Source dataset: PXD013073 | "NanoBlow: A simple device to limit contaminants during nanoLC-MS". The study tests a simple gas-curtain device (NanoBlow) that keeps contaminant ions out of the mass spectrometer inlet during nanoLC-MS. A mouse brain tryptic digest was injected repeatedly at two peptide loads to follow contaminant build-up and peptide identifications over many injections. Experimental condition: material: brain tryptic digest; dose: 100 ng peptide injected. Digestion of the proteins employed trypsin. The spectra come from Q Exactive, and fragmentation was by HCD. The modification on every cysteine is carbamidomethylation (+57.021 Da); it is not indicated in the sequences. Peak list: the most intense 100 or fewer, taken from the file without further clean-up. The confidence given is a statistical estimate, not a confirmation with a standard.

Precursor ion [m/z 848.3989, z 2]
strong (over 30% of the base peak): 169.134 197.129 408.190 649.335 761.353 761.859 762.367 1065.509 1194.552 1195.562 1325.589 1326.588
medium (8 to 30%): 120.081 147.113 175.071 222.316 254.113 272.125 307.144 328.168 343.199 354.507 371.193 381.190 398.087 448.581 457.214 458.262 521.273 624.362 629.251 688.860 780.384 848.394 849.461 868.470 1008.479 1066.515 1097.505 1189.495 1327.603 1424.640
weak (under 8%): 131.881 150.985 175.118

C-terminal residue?
Residue: lysine (K).

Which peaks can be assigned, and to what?
147.11: y1 +K; 307.14: y2 +C; 408.19: y3 +T; 521.27: y4 +L; 649.34: y5 +Q; 780.38: y6 +M; 1008.48: y8 +DL; 1065.51: y9 +G; 1194.55: y10 +E; 1325.59: y11 +M; 1424.64: y12 +V; 761.35: y13++ +P; 175.07: b2 +SS; 272.13: b3 +P; 371.19: b4 +V; 254.11: b3-H2O; 343.20: a4; 848.39: prec++; 169.13: int. PV-CO; 197.13: int. PV; 328.17: int. PVM; 457.21: int. PVME; 761.86: y13++ isotope; 762.37: y13++ 2nd isotope; 1066.52: y9 isotope; 1195.56: y10 isotope; 1326.59: y11 isotope

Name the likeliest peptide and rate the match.
1. SSPVMEGDLMQLTCK	0.99

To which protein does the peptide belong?
Cell adhesion molecule 2 (Cadm2, Q8BLQ9), residues 133 to 147.